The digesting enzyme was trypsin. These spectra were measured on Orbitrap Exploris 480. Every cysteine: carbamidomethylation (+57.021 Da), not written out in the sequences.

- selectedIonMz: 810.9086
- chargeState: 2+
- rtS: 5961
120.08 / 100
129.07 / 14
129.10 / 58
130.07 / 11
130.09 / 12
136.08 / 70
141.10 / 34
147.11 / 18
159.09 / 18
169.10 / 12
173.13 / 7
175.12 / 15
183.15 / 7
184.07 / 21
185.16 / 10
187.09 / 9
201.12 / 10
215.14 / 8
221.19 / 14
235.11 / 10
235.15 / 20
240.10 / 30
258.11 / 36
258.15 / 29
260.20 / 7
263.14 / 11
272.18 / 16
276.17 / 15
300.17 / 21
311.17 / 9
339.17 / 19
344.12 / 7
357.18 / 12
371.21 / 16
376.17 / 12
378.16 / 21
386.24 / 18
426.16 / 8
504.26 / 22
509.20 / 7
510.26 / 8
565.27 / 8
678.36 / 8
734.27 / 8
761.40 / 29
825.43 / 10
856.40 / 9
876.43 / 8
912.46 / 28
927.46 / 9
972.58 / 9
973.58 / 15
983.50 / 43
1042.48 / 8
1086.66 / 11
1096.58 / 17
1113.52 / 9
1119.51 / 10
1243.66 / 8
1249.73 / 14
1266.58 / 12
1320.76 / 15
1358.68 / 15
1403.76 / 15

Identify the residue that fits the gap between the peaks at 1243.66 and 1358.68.
The two peaks differ by 115.02; this matches aspartate (D), residue mass 115.03.

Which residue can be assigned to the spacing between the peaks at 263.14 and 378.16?
Observed difference: 115.02. Matching residue: aspartate (D). Residue mass: 115.03.

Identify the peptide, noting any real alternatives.
VYDFLASFLTTGMR
Conf.: 99%

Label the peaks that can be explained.
120.08 immonium F | 136.08 immonium Y | 175.12 y1 | 235.15 a2 | 263.14 b2 | 378.16 b3 | 426.16 internal YDF | 565.27 y5 | 678.36 y6 | 825.43 y7 | 912.46 y8 | 983.50 y9 | 1096.58 y10 | 1243.66 y11 | 1358.68 y12

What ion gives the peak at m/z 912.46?
The ion at m/z 912.46 is y8, corresponding to the last 8 residues (SFLTTGMR), charge 1+.

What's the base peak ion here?
That peak, m/z 120.08, is immonium F: the immonium ion of phenylalanine.

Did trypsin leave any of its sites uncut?
Count: 0.

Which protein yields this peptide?
Phospholipid transfer protein (pltp, A0A8P4GRQ5), residues 174 to 187.